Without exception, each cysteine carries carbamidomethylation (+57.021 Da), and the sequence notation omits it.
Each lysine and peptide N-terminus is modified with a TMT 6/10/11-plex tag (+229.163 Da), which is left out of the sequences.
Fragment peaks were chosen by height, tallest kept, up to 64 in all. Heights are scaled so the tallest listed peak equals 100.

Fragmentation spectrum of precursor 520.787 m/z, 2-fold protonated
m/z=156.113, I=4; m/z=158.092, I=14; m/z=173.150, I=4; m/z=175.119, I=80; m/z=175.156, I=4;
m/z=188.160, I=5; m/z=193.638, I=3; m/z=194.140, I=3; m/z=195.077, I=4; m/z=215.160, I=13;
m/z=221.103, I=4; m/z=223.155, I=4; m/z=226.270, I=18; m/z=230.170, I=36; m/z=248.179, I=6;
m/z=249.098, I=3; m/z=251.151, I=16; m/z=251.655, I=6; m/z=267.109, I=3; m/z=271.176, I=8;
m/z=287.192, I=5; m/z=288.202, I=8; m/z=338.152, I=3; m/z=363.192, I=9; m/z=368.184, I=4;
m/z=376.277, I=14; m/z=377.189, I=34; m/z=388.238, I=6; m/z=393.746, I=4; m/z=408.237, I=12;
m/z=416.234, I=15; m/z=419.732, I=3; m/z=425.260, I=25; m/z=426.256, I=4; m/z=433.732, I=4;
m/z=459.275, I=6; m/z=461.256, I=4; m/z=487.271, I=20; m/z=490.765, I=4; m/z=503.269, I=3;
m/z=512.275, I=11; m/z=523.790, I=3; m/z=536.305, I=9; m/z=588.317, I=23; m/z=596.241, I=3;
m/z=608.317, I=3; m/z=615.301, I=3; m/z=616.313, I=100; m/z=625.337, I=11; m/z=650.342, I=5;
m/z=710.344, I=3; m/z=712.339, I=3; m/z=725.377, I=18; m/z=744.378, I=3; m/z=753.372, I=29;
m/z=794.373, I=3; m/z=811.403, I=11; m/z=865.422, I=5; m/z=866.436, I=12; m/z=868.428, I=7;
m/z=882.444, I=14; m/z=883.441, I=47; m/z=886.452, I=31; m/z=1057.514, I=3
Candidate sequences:
1. GEAEHLR | very strong
Explained intensity: 63% | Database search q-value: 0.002 | Neutral mass: 1039.559 Da | Order not shown by the fragments: none
Fragment matches:
m/z 158.09: y1-NH3+
m/z 175.12: y1+
m/z 223.16: internal HL-CO
m/z 230.17: intact tag
m/z 249.10: internal EH-H2O
m/z 251.15: internal HL
m/z 267.11: internal EH
m/z 271.18: y2-NH3+
m/z 287.19: b1+
m/z 288.20: y2+
m/z 368.18: b5-H2O++
m/z 377.19: b5++
m/z 388.24: a2+
m/z 408.24: y3-NH3+
m/z 416.23: b2+
m/z 425.26: y3+
m/z 433.73: b6++
m/z 459.28: a3+
m/z 487.27: b3+
m/z 512.28: precursor-NH3++
m/z 588.32: a4+
m/z 608.32: y5-NH3+
m/z 616.31: b4+
m/z 625.34: y5+
m/z 725.38: a5+
m/z 753.37: b5+

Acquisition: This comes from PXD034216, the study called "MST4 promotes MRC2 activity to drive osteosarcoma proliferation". The sample derives from Homo sapiens. Sample details: strain: SaOS-2; material: osteosarcoma cells; tmt mix: MST4 overexpression and empty vector control, three replicates each. Enzyme: trypsin. Data were collected with HCD fragmentation on Orbitrap Fusion.